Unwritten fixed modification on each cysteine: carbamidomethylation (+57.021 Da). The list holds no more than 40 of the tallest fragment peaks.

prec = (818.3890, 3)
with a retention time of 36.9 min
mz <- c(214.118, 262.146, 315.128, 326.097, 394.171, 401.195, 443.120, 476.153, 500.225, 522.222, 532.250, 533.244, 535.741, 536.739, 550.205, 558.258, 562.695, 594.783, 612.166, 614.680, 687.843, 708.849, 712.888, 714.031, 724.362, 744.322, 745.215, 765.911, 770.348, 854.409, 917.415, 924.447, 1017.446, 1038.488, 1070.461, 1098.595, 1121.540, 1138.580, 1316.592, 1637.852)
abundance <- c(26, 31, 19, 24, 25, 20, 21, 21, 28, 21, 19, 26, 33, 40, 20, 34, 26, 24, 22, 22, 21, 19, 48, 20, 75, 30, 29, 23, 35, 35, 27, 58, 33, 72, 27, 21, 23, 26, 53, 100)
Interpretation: TAEQGAGETATAVEVNAETDFVSR
Confidence in the match: high, 90%
PTMs: none
Calculated mass: 2452.1354 Da
Error: +4.0 ppm
From protein: Elongation factor Ts (tsf, B8GWS2)
Organism: Caulobacter vibrioides
Measured neutral mass: 2452.145 Da
Termini: one end was not made by the enzyme
Stretches of unproven order: T1-A6, G7-E8, T9-T11, A12-E14, A17-E18, T19-V22, S23-R24
Marked peaks:
262.146 → y2
315.128 → internal-EQG
558.258 → b6
724.362 → y6
744.322 → b8
924.447 → y8
1017.446 → b11
1038.488 → y9
1070.461 → b12-H2O
1316.592 → b14

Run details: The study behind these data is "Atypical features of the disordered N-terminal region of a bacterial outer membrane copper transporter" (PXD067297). Sample: Caulobacter vibrioides NA1000. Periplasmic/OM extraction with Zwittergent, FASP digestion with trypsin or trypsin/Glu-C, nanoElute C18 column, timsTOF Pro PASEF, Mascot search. Sample details: strain: NA1000; medium: PYE. The digest was prepared with trypsin. The instrument was timsTOF Pro.